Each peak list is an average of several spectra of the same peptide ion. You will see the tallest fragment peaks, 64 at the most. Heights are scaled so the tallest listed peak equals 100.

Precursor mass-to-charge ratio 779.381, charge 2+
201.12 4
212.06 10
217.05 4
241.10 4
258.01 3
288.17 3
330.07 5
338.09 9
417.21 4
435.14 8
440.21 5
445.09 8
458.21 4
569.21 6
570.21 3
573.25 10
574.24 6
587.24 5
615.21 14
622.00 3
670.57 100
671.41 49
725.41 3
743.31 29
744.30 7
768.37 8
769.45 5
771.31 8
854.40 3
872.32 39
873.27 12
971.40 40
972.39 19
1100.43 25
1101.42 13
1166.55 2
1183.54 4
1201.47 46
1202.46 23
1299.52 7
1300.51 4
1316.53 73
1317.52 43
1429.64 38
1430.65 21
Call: KLDTEVEQYNYR [99%]
Cleavages seen: 9 of 11
Annotated peaks: y10 1316.53, y9 1201.47, y10 isotope 1317.52, y7 971.40, y6 872.32, y11 1429.64, y5 743.31, y8 1100.43, y9 isotope 1202.46, y11 isotope 1430.65, y7 isotope 972.39, y4 615.21, y8 isotope 1101.42, y6 isotope 873.27, y2 338.09, y3-NH3 435.14, y10-NH3 1299.52, y5 isotope 744.30, b5-H2O 569.21, b5 587.24, b4-H2O 440.21, b4 458.21, y9-H2O 1183.54, y10-NH3 isotope 1300.51, y6-H2O 854.40, y5-H2O 725.41

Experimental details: Material from Zea mays was analysed. MS2 fragmentation method: HCD. Low-resolution MS/MS; allow 0.5 m/z on fragment masses.